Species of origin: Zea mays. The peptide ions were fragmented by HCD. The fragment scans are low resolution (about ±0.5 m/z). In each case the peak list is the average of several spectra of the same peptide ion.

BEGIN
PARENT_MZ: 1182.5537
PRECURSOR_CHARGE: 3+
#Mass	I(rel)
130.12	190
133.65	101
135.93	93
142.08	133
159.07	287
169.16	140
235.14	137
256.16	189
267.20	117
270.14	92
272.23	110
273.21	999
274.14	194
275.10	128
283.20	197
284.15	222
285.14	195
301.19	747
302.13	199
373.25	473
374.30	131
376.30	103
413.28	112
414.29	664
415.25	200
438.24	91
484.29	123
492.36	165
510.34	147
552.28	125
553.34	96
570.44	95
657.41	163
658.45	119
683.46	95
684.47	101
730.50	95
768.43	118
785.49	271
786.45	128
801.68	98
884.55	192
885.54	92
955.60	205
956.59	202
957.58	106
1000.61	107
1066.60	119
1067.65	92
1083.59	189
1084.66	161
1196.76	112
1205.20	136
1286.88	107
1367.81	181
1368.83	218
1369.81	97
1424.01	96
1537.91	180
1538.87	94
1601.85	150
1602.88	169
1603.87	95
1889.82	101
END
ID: NWISSIC(+57.02)NYGDSFISSISM(+15.99)GNIQAVQFHPEK
Conf.: 90%
Modifications: carbamidomethylation on C7 and oxidation on M19
Calculated monoisotopic mass: 3544.6391 Da
Intensity explained: 61%
Order taken from the database: N1-W2, S4-I17, S18-M19, G20-N21, P29-K31
Labelled peaks: 273.21 is a(2) | 301.19 is b(2) | 414.29 is b(3) | 373.25 is y(3) | 159.07 is W immonium | 785.49 is y(6) | 284.15 is b(2)-NH3 | 955.60 is y(8) | 415.25 is b(3) M+1 | 283.20 is b(2)-H2O | 884.55 is y(7) | 130.12 is y(1)-NH3 | 1083.59 is y(9) | 1367.81 is y(12) | 1602.88 is y(14) M+1 | 492.36 is y(4)-H2O | 657.41 is y(5) | 1084.66 is y(9) M+1 | 1601.85 is y(14) | 510.34 is y(4) | 374.30 is y(3) M+1 | 786.45 is y(6) M+1 | 484.29 is b(4)-NH3 | 768.43 is y(6)-NH3 | 1196.76 is y(10) | 684.47 is y(12) 2+ or b(6)-NH3 | 801.68 is y(14) 2+ | 683.46 is b(6)-H2O | 885.54 is y(7) M+1